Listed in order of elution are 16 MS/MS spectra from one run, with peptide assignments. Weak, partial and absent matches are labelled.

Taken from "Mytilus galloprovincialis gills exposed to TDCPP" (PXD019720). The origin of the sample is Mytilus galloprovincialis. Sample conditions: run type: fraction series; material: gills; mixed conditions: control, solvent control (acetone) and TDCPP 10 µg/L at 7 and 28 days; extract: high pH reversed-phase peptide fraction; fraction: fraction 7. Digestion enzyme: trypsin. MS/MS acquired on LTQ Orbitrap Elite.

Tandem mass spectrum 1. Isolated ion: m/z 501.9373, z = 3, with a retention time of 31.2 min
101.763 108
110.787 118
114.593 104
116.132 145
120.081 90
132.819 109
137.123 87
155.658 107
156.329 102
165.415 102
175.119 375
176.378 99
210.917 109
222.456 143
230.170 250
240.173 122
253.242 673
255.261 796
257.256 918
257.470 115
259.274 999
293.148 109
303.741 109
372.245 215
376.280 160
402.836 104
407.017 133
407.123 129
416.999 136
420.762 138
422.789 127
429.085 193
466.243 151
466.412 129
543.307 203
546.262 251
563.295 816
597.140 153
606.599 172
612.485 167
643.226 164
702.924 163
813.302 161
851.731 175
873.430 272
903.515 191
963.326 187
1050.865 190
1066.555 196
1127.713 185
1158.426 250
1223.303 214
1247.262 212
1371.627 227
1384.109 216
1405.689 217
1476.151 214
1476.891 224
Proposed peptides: {"[TMT6plex]-AANGAGNRPGSFR": "85%", "something else": "15%"}
Chemical formula: C60[13C]4H103N22[15N]O19
Calculated monoisotopic mass: 1502.7905 Da
Species: Mytilus galloprovincialis
Observed mass: 1502.790 Da
Annotation:
120.08,imm. F
175.12,y1
230.17,cleaved tag
372.25,b2
466.24,y4
543.31,b4
546.26,y5-NH3
563.30,y5
873.43,y8-NH3

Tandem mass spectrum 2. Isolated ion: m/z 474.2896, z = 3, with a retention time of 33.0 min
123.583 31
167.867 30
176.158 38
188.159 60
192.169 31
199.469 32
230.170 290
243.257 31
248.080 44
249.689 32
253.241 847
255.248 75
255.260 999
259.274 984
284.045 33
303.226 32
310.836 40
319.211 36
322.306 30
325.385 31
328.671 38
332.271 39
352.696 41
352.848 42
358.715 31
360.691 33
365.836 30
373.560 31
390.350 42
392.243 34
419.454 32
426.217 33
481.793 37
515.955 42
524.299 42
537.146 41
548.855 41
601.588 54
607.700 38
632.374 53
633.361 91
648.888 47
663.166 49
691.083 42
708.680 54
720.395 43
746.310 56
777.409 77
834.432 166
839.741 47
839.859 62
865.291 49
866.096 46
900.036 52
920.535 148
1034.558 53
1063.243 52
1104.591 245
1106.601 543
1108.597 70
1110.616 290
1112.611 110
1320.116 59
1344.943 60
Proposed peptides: {"[TMT6plex]-K[TMT6plex]GGSC[Carbamidomethyl]PK[TMT6plex]": "75%", "something else": "25%"}
Observed mass: 1419.847 Da
Annotation:
230.17,cleaved tag
633.36,y3
720.40,y4
777.41,y5
834.43,y6

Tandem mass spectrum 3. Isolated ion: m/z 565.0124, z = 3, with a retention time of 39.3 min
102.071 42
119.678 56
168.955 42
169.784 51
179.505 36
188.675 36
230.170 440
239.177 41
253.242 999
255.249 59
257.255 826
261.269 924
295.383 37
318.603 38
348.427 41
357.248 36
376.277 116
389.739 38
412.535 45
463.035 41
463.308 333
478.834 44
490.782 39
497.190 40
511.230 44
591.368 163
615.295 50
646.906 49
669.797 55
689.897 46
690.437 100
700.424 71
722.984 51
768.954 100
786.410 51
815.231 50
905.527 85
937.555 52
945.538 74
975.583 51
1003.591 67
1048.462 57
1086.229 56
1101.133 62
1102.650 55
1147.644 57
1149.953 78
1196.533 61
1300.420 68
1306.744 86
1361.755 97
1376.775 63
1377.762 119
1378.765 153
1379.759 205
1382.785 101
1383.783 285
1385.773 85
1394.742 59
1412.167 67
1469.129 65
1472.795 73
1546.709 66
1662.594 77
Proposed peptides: {"[TMT6plex]-SK[TMT6plex]NTNVQSK[TMT6plex]": "85%", "something else": "15%"}
Chemical formula: C64[13C]12H132N17[15N]3O22
Calculated monoisotopic mass: 1692.0139 Da
Species: Mytilus galloprovincialis
Observed mass: 1692.015 Da
Annotation:
230.17,cleaved tag
376.28,y1
463.31,y2
591.37,y3
690.44,y4
905.53,y6
1003.59,b5

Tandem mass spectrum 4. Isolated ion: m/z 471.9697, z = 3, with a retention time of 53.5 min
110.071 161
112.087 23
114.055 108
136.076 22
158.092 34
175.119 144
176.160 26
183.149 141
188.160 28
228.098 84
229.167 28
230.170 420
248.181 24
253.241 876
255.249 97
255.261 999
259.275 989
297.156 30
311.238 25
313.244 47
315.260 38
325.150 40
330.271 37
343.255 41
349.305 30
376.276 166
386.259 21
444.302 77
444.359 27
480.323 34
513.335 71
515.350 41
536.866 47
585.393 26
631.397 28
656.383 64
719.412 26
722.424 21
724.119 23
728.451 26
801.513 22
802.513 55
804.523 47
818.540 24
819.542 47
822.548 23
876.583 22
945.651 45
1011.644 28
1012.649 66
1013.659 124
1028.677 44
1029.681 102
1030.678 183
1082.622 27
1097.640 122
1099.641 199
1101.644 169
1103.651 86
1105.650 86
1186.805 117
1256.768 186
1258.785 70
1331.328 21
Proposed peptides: {"[Acetyl]-ANPISK[TMT6plex]K[TMT6plex]R": "30%", "something else": "70%"}
Observed mass: 1412.887 Da
Annotation:
112.09,imm. R-NH3
114.06,b1
158.09,y1-NH3
175.12,y1
228.10,b2
230.17,cleaved tag
297.16,a3
325.15,b3
480.32,y4-NH3²⁺
515.35,y2-NH3
536.87,y5-NH3²⁺
585.39,y6-NH3²⁺
1186.81,y6

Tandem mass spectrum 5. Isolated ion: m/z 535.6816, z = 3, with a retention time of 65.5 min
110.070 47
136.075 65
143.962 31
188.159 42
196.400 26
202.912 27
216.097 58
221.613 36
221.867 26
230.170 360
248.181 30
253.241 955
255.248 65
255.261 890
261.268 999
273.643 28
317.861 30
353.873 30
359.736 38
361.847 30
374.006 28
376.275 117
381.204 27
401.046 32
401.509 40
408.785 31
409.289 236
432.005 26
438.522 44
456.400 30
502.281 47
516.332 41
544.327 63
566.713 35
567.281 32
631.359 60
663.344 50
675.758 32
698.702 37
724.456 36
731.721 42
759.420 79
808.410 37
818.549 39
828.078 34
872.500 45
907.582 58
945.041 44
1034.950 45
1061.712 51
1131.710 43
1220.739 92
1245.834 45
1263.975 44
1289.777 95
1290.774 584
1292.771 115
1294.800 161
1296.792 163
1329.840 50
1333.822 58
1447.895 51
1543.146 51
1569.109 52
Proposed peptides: {"[TMT6plex]-SQVSQLK[TMT6plex]K[TMT6plex]": "65%", "something else": "35%"}
Observed mass: 1604.023 Da
Annotation:
230.17,cleaved tag
376.28,y1
516.33,a3
544.33,b3
631.36,b4
759.42,b5
872.50,b6
1061.71,y5

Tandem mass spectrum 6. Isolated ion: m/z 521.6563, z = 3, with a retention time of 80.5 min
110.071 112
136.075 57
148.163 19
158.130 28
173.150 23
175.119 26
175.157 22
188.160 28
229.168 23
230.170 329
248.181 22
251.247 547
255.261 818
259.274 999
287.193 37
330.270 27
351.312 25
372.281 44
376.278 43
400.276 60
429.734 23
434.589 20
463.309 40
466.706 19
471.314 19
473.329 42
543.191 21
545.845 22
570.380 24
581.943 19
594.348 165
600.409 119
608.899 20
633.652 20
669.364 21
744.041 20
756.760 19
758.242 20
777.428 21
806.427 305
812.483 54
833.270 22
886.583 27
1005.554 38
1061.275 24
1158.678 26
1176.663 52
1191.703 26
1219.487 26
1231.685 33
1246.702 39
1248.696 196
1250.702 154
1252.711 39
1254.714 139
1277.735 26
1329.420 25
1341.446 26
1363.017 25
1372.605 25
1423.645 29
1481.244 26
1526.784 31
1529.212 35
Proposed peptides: {"[TMT6plex]-GIK[TMT6plex]PDMSK[TMT6plex]": "90%"}
Chemical formula: C61[13C]12H126N13[15N]3O18S
Calculated monoisotopic mass: 1561.9470 Da
Species: Mytilus galloprovincialis
Observed mass: 1561.947 Da
Annotation:
230.17,cleaved tag
287.19,b1
372.28,a2
376.28,y1
400.28,b2
463.31,y2
594.35,y3
806.43,y5

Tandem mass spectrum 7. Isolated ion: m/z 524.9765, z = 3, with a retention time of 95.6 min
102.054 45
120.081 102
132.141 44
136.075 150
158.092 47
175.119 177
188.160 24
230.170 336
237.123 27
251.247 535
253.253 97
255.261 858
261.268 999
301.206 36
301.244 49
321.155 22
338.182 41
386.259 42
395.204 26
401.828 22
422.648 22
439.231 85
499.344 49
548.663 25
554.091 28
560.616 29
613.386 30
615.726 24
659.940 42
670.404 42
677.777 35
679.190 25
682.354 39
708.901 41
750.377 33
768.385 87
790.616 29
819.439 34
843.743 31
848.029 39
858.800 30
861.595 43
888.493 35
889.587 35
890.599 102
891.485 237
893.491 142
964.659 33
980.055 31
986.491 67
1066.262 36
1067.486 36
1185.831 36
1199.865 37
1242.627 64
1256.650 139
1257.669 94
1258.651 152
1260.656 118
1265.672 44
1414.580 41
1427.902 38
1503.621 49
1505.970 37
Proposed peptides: {"[TMT6plex]-K[TMT6plex]AFSIETYR": "90%"}
Chemical formula: C67[13C]8H119N15[15N]2O19
Calculated monoisotopic mass: 1571.9077 Da
Species: Mytilus galloprovincialis
Observed mass: 1571.908 Da
Annotation:
102.05,imm. E
120.08,imm. F
136.08,imm. Y
158.09,y1-NH3
175.12,y1
230.17,cleaved tag
321.16,y2-NH3
338.18,y2
439.23,y3
750.38,y6-H2O
768.39,y6
986.49,y8

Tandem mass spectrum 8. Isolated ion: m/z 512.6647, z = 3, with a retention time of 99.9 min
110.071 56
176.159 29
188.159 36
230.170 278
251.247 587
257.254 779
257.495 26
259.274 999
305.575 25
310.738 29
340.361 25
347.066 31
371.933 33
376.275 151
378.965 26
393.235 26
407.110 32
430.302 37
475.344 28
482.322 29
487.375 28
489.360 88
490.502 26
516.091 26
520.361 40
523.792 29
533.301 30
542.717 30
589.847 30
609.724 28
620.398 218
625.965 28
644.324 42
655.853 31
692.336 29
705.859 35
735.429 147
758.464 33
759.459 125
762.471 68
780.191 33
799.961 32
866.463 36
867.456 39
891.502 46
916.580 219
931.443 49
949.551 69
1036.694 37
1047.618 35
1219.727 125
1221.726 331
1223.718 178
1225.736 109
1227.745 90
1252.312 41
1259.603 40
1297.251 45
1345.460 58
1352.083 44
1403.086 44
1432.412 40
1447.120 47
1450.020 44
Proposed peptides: {"[TMT6plex]-K[TMT6plex]TLDMIK[TMT6plex]": "85%", "something else": "15%"}
Chemical formula: C61[13C]12H129N12[15N]3O17S
Calculated monoisotopic mass: 1534.9725 Da
Observed mass: 1534.972 Da
Annotation:
230.17,cleaved tag
376.28,y1
489.36,y2
620.40,y3
735.43,y4
916.58,b4
949.55,y6
1047.62,b5

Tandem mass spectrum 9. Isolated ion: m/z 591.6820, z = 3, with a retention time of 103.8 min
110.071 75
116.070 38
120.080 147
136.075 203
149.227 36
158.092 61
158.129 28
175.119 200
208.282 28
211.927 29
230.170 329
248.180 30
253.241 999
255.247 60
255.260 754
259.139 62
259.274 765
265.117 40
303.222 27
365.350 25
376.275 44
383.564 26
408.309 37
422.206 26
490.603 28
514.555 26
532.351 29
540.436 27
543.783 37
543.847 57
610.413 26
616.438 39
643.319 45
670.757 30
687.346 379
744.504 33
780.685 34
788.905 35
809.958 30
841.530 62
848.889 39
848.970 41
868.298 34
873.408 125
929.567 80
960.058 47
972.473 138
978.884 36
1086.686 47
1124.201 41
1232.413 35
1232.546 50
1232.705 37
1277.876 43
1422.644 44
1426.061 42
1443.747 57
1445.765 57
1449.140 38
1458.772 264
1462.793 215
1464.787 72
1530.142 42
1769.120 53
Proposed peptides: {"[TMT6plex]-TK[TMT6plex]IVADTFYTR": "80%", "something else": "20%"}
Observed mass: 1772.024 Da
Annotation:
120.08,imm. F
136.08,imm. Y
158.09,y1-NH3
175.12,y1
230.17,cleaved tag
259.14,y2-NH3
303.22,a1
422.21,y3-NH3
543.85,b6²⁺
687.35,y5
873.41,y7
972.47,y8
1086.69,b6

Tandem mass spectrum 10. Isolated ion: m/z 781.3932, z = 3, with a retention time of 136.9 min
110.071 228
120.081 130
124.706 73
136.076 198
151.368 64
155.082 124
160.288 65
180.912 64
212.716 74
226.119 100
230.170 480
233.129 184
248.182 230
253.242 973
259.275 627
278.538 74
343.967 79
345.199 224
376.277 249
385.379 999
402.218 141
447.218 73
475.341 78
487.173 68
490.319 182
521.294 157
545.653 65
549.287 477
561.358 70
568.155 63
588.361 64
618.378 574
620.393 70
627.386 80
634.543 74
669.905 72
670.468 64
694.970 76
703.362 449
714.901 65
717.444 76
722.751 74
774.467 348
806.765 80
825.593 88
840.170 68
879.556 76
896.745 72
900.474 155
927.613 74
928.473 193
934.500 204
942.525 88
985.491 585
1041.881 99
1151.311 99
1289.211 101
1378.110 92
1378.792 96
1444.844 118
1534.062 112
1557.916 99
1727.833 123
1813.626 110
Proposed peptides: no confident match
Observed mass: 2341.158 Da

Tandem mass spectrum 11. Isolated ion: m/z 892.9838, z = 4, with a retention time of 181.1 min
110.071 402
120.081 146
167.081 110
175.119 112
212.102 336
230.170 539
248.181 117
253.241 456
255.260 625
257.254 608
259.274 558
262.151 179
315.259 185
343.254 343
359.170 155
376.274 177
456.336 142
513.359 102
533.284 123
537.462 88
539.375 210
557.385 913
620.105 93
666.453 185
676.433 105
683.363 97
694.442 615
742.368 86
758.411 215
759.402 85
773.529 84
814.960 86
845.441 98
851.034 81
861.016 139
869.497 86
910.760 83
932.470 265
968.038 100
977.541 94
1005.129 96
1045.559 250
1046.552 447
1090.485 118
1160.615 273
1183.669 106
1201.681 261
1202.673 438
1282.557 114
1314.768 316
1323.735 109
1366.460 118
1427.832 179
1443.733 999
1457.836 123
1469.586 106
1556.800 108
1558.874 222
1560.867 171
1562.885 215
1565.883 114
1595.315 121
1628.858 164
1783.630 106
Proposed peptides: no reliable match
Observed mass: 3567.906 Da

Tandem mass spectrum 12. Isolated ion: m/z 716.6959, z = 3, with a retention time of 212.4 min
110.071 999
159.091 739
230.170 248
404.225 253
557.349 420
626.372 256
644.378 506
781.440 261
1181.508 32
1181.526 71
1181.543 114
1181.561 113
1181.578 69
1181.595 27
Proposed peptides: {"[TMT6plex]-DLVSHWFDLWTDTQR": "90%"}
Chemical formula: C96[13C]4H143N24[15N]O28
Calculated monoisotopic mass: 2147.0639 Da
Observed mass: 2147.066 Da
Annotation:
110.07,imm. H
159.09,imm. W
230.17,cleaved tag
404.23,y3
557.35,b3
626.37,b4-H2O
644.38,b4
781.44,b5
1181.56,y9

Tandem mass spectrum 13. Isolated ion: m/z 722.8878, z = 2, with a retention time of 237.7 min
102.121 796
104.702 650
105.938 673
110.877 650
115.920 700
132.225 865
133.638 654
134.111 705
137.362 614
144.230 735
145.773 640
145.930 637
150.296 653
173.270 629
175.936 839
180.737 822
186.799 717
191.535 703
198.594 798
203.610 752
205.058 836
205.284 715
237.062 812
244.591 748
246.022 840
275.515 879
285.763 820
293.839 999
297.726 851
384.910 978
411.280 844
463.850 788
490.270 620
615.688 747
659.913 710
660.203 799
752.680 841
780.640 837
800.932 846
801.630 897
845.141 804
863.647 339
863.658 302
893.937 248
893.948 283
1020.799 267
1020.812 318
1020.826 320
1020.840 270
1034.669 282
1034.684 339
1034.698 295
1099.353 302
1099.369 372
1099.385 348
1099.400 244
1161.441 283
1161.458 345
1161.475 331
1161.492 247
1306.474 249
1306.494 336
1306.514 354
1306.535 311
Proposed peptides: no reliable match
Observed mass: 1443.761 Da

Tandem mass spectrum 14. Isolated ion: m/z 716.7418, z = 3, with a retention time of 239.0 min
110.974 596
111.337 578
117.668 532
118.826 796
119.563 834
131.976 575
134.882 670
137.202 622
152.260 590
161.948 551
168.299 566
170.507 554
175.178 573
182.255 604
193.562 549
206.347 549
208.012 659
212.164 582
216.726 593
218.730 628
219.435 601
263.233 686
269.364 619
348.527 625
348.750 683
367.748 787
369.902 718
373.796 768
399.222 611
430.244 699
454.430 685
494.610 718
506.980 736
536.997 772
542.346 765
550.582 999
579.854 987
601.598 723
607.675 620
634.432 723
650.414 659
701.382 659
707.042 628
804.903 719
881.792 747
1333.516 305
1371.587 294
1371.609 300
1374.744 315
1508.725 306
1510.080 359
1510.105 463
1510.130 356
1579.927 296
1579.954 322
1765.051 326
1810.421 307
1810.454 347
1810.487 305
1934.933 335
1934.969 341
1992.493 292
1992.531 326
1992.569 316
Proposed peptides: unassigned
Observed mass: 2147.204 Da

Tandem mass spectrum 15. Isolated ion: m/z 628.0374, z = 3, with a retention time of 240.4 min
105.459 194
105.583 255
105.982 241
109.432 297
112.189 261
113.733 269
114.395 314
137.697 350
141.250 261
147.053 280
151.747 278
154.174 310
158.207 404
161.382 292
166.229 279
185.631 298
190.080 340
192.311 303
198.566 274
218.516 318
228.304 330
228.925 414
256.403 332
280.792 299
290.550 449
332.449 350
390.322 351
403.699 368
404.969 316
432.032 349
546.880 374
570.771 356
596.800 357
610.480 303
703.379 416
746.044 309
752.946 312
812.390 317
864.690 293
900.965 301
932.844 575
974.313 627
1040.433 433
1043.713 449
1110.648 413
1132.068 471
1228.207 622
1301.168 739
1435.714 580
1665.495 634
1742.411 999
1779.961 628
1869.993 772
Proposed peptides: not identified
Observed mass: 1881.090 Da

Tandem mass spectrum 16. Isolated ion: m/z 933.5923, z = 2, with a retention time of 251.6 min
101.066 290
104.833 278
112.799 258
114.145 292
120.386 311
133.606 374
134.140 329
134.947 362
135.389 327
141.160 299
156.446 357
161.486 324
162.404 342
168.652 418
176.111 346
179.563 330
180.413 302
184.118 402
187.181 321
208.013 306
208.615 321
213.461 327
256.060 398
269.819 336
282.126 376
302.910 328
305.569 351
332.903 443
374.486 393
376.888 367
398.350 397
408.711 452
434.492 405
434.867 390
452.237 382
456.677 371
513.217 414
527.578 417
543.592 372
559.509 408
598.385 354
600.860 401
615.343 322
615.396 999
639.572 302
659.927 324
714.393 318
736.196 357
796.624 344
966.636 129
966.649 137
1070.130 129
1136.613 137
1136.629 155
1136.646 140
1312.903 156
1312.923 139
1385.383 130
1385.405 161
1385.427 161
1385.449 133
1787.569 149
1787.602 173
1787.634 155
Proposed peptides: no peptide assigned
Observed mass: 1865.170 Da